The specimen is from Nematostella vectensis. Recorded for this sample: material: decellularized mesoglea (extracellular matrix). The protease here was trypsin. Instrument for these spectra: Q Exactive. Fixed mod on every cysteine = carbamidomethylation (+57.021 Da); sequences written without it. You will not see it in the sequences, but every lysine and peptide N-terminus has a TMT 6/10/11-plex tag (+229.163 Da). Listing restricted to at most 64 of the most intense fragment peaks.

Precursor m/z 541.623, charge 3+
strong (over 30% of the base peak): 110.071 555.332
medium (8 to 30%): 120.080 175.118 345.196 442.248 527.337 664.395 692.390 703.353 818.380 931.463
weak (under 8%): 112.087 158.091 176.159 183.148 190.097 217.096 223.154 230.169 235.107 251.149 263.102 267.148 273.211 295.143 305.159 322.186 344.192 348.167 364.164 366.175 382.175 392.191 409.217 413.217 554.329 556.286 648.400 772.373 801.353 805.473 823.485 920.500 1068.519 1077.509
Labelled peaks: 175.118 y(1), 322.186 y(2), 409.217 y(3), 556.286 y(4), 703.353 y(5), 818.380 y(6), 931.463 y(7), 1068.519 y(8), 345.196 b(1), 442.248 b(2), 555.332 b(3), 692.390 b(4), 805.473 b(5), 920.500 b(6), 158.091 y(1)-NH3, 305.159 y(2)-NH3, 392.191 y(3)-NH3, 801.353 y(6)-NH3, 527.337 a(3), 664.395 a(4), 217.096 internal FS-H2O, 223.154 internal LH-CO, 235.107 internal FS, 251.149 internal LH, 263.102 internal N[Deamidated]F, 267.148 internal FF-CO, 295.143 internal FF, 364.164 internal FFS-H2O, 366.175 internal HLN[Deamidated], 382.175 internal FFS, 110.071 imm H, 112.087 imm R-NH3, 120.080 imm F, 230.169 whole tag
Ranking:
1) DPLHLN[Deamidated]FFSFR	secure, 99%
Formula: C75[13C]4H112N17[15N]O19 | Matched intensity: 95% | Backbone bonds with an ion: 10 of 10 | Measured neutral mass: 1621.847 Da | Residues the ladder does not order: none